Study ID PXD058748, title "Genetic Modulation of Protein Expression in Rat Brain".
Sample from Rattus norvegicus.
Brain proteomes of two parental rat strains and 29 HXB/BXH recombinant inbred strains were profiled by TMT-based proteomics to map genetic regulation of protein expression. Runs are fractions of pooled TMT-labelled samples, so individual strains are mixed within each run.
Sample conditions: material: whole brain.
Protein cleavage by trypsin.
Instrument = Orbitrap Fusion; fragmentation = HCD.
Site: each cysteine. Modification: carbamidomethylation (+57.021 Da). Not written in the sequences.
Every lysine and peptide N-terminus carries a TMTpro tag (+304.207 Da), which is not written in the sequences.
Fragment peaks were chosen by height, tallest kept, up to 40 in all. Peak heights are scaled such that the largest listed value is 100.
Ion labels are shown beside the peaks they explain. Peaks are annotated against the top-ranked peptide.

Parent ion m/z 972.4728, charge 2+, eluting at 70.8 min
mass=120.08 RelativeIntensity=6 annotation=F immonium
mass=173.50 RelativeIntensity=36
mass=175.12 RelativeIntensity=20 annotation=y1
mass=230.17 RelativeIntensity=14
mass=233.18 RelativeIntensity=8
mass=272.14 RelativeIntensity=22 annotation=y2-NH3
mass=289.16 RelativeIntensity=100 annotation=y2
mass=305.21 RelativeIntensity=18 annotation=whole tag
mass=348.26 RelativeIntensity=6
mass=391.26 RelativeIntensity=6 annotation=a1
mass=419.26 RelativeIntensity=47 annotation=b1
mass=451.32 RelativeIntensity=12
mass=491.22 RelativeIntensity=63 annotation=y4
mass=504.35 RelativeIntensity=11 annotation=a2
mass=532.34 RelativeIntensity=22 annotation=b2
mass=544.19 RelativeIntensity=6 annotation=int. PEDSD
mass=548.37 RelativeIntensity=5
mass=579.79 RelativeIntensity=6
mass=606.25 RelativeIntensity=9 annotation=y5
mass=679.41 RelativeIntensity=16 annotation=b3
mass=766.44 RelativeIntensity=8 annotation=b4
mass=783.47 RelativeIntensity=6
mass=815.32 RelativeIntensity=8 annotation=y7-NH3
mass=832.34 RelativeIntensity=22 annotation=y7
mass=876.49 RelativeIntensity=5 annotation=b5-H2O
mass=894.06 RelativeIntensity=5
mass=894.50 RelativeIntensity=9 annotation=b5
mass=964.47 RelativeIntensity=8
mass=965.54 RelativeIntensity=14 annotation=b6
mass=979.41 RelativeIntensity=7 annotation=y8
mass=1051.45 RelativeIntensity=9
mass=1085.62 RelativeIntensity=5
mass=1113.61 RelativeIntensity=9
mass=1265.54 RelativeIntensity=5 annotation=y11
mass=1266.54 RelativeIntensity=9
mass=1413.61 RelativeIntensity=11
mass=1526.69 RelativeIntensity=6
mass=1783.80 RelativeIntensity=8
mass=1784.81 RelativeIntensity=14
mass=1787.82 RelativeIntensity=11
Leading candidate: NLFSQAFPEDSDNR
Confidence in the match: 99%
Other candidates: none found
Modified residues: only the fixed ones; Formula: C78[13C]7H127N21[15N]2O29; Mass error: -1.8 ppm; Explained intensity: 69%; Bond coverage: 11 of 13; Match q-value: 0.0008; Stretches of unproven order: P8-E9, S11-D12